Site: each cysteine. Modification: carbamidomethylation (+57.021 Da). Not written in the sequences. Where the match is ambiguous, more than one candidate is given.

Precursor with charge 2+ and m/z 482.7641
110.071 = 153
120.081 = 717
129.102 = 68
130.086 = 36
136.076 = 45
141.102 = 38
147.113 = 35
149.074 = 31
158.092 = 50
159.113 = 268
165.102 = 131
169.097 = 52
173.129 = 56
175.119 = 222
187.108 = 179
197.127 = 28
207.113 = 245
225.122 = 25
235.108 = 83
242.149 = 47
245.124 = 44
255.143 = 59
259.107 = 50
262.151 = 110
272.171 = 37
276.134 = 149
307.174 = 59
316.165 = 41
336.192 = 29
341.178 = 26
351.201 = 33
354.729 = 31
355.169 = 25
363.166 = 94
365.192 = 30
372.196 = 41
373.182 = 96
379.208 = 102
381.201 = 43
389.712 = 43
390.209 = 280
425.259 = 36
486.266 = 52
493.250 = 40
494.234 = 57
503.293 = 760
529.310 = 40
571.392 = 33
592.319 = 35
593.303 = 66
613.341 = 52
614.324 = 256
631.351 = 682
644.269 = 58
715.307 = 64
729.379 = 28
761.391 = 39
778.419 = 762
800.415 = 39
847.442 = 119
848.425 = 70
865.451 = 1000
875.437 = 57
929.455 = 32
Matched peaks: 175.12 = y1 +R, 262.15 = y2 +S, 390.21 = y3 +Q, 503.29 = y4 +L, 631.35 = y5 +Q, 778.42 = y6 +F, 389.71 = y6^2, 865.45 = y7 +S, 187.11 = b2 +VS, 158.09 = y1-NH3, 245.12 = y2-NH3, 372.20 = y3-H2O, 373.18 = y3-NH3, 486.27 = y4-NH3, 613.34 = y5-H2O, 614.32 = y5-NH3, 307.17 = y5-H2O^2, 761.39 = y6-NH3, 381.20 = y6-NH3^2, 847.44 = y7-H2O, 848.43 = y7-NH3, 169.10 = b2-H2O, 316.17 = b3-H2O, 159.11 = a2, 207.11 = internal-SF-CO, 235.11 = internal-SF, 242.15 = internal-QL, 276.13 = internal-FQ, 363.17 = internal-SFQ, 120.08 = imm. F
First choice: VSFQLQSR (99%)
Monoisotopic mass: 963.5138 Da
Bond coverage: 7 of 7
Protein's organism: Homo sapiens
Residues whose order the peaks leave open: none

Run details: Sampled organism(s): Homo sapiens. Recorded for this sample: clinical group: histologically normal; time: adult; material: adrenal gland; extract: SDS-PAGE gel protein fractionation; method: gel fractionation, LTQ Orbitrap Elite; fraction: 06. Protease for the digest: trypsin. Which fragmentation method? HCD.